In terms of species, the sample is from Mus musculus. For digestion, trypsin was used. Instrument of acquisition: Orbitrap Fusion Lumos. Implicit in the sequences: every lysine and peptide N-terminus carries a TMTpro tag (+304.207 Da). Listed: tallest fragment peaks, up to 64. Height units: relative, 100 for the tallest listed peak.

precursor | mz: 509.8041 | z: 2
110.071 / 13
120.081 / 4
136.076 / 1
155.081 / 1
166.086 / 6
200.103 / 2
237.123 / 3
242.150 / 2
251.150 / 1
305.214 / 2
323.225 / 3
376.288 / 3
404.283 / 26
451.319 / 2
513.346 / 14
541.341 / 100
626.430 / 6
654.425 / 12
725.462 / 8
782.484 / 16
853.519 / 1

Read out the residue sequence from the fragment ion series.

Given a precursor m/z of 509.8041 and a charge of 2+, the neutral mass equals 1017.594 Da.

b series (read from the N-terminus; start 1.007, a proton):
b1 404.283: +403.276 = V with the terminal +304.21
b2 541.341: +137.058 = H
b3 654.425: +113.084 = L/I
b4 725.462: +71.037 = A
b5 782.484: +57.022 = G
b6 853.519: +71.035 = A
End of the b ladder to MH+ - H2O: 147.07 = F

Record: peptide VHIAGAF, matched; mass 1017.593 Da, calculated. Telling L from I takes more than these masses.

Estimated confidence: very strong, 99%
What each peak is: H immonium 110.071 | F immonium 120.081 | y1 166.086 | AGA internal 200.103 | y2 237.123 | IAG internal 242.150 | HI internal 251.150 | whole tag 305.214 | a1 376.288 | b1 404.283 | a2 513.346 | b2 541.341 | a3 626.430 | b3 654.425 | b4 725.462 | b5 782.484 | b6 853.519